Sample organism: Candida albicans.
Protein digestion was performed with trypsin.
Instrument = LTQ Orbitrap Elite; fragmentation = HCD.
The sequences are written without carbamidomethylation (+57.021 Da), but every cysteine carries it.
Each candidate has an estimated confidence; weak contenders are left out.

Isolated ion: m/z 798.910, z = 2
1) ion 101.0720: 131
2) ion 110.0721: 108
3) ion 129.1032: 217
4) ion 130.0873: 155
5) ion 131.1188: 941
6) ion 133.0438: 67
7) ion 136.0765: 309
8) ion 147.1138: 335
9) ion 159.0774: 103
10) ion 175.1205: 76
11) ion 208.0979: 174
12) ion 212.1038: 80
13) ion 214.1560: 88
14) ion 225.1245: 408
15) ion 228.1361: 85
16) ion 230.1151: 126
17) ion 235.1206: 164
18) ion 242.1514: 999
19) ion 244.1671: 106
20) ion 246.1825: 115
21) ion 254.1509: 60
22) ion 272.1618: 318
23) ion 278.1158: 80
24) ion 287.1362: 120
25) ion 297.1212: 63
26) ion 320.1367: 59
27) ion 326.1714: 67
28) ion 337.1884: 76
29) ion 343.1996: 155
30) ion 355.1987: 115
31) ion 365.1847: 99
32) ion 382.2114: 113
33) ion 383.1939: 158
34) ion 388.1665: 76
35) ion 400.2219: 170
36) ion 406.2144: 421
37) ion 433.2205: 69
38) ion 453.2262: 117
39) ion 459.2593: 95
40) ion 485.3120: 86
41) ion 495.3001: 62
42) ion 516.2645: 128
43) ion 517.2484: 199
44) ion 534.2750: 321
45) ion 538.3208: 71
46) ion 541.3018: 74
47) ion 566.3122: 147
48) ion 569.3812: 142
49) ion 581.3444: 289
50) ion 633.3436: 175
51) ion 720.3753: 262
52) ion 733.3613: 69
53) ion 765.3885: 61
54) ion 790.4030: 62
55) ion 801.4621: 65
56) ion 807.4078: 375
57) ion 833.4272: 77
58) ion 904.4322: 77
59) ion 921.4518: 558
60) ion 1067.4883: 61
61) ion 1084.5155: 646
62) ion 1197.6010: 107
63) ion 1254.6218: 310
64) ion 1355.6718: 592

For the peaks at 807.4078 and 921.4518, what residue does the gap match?
The gap is 114.0440, which matches asparagine (N), residue mass 114.0429.

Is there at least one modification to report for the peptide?
Nope.

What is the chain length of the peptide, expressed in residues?
Peptide length = 14 residues.

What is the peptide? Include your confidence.
LQTGLYNSSVQCVK - high, 99%

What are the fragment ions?
101.07 [imm(Q)], 129.10 [y1-18], 130.09 [y1-17], 133.04 [imm(C(cam))], 136.08 [imm(Y)], 147.11 [y1], 159.08 [int(TG)], 212.10 [int(QT-18)], 214.16 [a2], 225.12 [b2-17], 228.14 [int(VQ)], 230.12 [int(QT)], 242.15 [b2], 246.18 [y2], 254.15 [int(TGL-18)], 272.16 [int(TGL)], 278.12 [int(YN)], 287.14 [int(QTG)], 326.17 [b3-17], 343.20 [b3], 382.21 [b4-18], 383.19 [b4-17], 388.17 [int(VQC)], 400.22 [b4], 406.21 [y3], 495.30 [b5-18], 516.26 [y4-18], 517.25 [y4-17], 534.28 [y4], 633.34 [y5], 720.38 [y6], 733.36 [y13-18^2+], 807.41 [y7], 904.43 [y8-17], 921.45 [y8], 1067.49 [y9-17], 1084.52 [y9], 1197.60 [y10], 1254.62 [y11], 1355.67 [y12]